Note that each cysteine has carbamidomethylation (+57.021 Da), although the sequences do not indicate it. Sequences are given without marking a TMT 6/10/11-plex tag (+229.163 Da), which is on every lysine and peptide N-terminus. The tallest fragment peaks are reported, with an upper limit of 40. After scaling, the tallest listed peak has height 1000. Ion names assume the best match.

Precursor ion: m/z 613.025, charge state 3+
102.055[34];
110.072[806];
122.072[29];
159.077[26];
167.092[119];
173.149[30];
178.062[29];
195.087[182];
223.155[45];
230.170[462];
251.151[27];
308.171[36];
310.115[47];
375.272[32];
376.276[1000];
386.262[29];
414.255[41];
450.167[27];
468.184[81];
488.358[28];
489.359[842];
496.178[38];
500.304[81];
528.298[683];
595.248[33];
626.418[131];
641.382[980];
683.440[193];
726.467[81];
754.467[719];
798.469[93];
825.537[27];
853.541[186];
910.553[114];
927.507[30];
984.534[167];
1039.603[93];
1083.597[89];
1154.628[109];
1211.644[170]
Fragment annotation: [(376.276, "y1"), (489.359, "y2"), (626.418, "y3"), (683.440, "y4"), (798.469, "y5"), (927.507, "y6"), (984.534, "y7"), (1083.597, "y8"), (414.255, "b2"), (528.298, "b3"), (641.382, "b4"), (754.467, "b5"), (853.541, "b6"), (910.553, "b7"), (1039.603, "b8"), (1154.628, "b9"), (1211.644, "b10"), (386.262, "a2"), (500.304, "a3"), (726.467, "a5"), (825.537, "a6"), (167.092, "int. GH-CO"), (195.087, "int. GH"), (223.155, "int. HI-CO"), (251.151, "int. HI"), (308.171, "int. GHI"), (310.115, "int. DGH"), (102.055, "imm E"), (110.072, "imm H"), (230.170, "tag ion")]
ID: PSNLLVGEDGHIK
Conf.: confident, 99%
Other contenders: -
Chemical formula: C76[13C]8H139N19[15N]2O24 | Explained intensity: 96% | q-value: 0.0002 | Protein's organism: Homo sapiens | Observed mass: 1836.053 Da | Residues the ladder does not order: P1-S2

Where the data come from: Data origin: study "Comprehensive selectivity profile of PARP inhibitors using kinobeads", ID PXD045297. The biological material was derived from Homo sapiens. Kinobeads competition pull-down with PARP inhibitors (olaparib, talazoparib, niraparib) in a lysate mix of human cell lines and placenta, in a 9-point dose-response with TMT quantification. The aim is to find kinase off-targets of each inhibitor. Recorded for this sample: material: lysate mix of HEK293, K-562, HepG2 cells and placenta; method: kinobeads pull-down, TMT labelled. The sample was digested using trypsin.